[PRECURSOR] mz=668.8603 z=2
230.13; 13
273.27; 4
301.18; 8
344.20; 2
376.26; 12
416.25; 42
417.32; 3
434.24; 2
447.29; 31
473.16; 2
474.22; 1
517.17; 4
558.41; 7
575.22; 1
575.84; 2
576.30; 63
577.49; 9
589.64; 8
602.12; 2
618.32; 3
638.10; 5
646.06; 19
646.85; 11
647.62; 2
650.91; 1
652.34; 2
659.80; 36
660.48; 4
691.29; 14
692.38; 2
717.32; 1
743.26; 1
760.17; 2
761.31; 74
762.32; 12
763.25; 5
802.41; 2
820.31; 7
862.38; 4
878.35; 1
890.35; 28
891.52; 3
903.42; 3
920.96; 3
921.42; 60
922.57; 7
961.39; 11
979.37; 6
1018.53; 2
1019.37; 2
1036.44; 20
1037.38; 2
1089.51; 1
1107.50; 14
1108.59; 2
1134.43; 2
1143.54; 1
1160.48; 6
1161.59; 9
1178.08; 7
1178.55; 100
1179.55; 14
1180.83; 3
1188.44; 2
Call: [TMT6plex]-ADTEDEAK[TMT6plex] (99%)
Modified residues: a TMT 6/10/11-plex tag on the N-terminus and a TMT 6/10/11-plex tag on K8; Precursor error: +10.2 ppm; Intensity explained: 64%; Bond coverage: 7 of 7; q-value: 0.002; Taxon: Escherichia coli; Observed mass: 1335.706 Da; Specificity: one end was not made by the enzyme; Residues whose order the peaks leave open: none
Fragment ions:
230.13; 13 [n/a]
273.27; 4 [a1]
301.18; 8 [b1]
344.20; 2 [n/a]
376.26; 12 [y1]
416.25; 42 [b2]
417.32; 3 [b2 isotope]
434.24; 2 [n/a]
447.29; 31 [y2]
473.16; 2 [n/a]
474.22; 1 [n/a]
517.17; 4 [b3]
558.41; 7 [y3-H2O]
575.22; 1 [n/a]
575.84; 2 [n/a]
576.30; 63 [y3]
577.49; 9 [y3 isotope]
589.64; 8 [n/a]
602.12; 2 [n/a]
618.32; 3 [a4]
638.10; 5 [n/a]
646.06; 19 [n/a]
646.85; 11 [n/a]
647.62; 2 [n/a]
650.91; 1 [n/a]
652.34; 2 [n/a]
659.80; 36 [precursor-H2O++]
660.48; 4 [n/a]
691.29; 14 [y4]
692.38; 2 [y4 isotope]
717.32; 1 [n/a]
743.26; 1 [b5-H2O]
760.17; 2 [n/a]
761.31; 74 [b5]
762.32; 12 [b5 isotope]
763.25; 5 [n/a]
802.41; 2 [n/a]
820.31; 7 [y5]
862.38; 4 [a6]
878.35; 1 [n/a]
890.35; 28 [b6]
891.52; 3 [b6 isotope]
903.42; 3 [y6-H2O]
920.96; 3 [n/a]
921.42; 60 [y6]
922.57; 7 [y6 isotope]
961.39; 11 [b7]
979.37; 6 [n/a]
1018.53; 2 [n/a]
1019.37; 2 [n/a]
1036.44; 20 [y7]
1037.38; 2 [y7 isotope]
1089.51; 1 [n/a]
1107.50; 14 [n/a]
1108.59; 2 [n/a]
1134.43; 2 [n/a]
1143.54; 1 [n/a]
1160.48; 6 [n/a]
1161.59; 9 [n/a]
1178.08; 7 [n/a]
1178.55; 100 [n/a]
1179.55; 14 [n/a]
1180.83; 3 [n/a]
1188.44; 2 [n/a]

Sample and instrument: The sample analysed here came from Escherichia coli. Sample details: strain: DH5-alpha; material: cell lysate digest; medium: LB broth. Enzymatic digestion was performed using trypsin. The instrument was Orbitrap Fusion, and the fragmentation method was CID. Fragment tolerance: 0.5 m/z.